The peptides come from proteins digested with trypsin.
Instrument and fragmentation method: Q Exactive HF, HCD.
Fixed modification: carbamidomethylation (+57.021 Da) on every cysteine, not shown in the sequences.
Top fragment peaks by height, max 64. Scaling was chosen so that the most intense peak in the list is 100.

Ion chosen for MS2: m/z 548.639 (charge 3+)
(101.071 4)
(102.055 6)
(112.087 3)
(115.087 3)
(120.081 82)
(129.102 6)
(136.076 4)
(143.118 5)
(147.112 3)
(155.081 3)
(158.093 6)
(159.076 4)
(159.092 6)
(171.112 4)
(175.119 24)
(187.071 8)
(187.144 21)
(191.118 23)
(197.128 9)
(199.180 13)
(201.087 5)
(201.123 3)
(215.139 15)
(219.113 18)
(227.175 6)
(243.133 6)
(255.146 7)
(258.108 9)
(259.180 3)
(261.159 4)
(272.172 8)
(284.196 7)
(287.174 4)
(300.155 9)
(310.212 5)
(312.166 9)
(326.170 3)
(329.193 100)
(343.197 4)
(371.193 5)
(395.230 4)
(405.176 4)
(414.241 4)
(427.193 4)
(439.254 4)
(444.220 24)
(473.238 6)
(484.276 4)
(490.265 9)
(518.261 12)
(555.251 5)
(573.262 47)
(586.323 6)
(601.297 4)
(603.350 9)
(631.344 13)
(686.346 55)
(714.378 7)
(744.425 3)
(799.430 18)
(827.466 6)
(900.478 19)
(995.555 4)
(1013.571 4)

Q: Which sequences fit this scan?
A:
1) FAEGLLLTLLEDGPR 99%

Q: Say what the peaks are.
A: 175.119 [y1] | 272.172 [y2] | 329.193 [y3] | 444.220 [y4] | 573.262 [y5] | 686.346 [y6] | 799.430 [y7] | 900.478 [y8] | 219.113 [b2] | 405.176 [b4] | 518.261 [b5] | 631.344 [b6] | 744.425 [b7] | 158.093 [y1-NH3] | 255.146 [y2-NH3] | 312.166 [y3-NH3] | 427.193 [y4-NH3] | 555.251 [y5-H2O] | 995.555 [y9-H2O] | 827.466 [b8-H2O] | 191.118 [a2] | 490.265 [a5] | 603.350 [a6] | 143.118 [int(GL-CO)] | 155.081 [int(GP)] | 159.076 [int(EG-CO)] | 171.112 [int(GL)] | 187.071 [int(EG)] | 187.144 [int(LT-CO)] | 197.128 [int(LT-H2O)] | 199.180 [int(LL-CO)] | 201.087 [int(AE)] | 215.139 [int(LT)] | 227.175 [int(LL)] | 243.133 [int(LE)] | 258.108 [int(AEG)] | 284.196 [int(GLL)] | 300.155 [int(EGL)] | 371.193 [int(AEGL)] | 102.055 [imm(E)] | 112.087 [imm(R-NH3)] | 120.081 [imm(F)]

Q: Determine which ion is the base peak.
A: At m/z 329.193: y3, corresponding to the last 3 residues (GPR), charge 1+.

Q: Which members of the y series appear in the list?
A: y1, y2, y3, y4, y5, y6, y7 and y8.

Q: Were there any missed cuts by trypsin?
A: Zero.

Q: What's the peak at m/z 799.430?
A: That peak, m/z 799.430, is y7: the last 7 residues (LLEDGPR), charge 1+.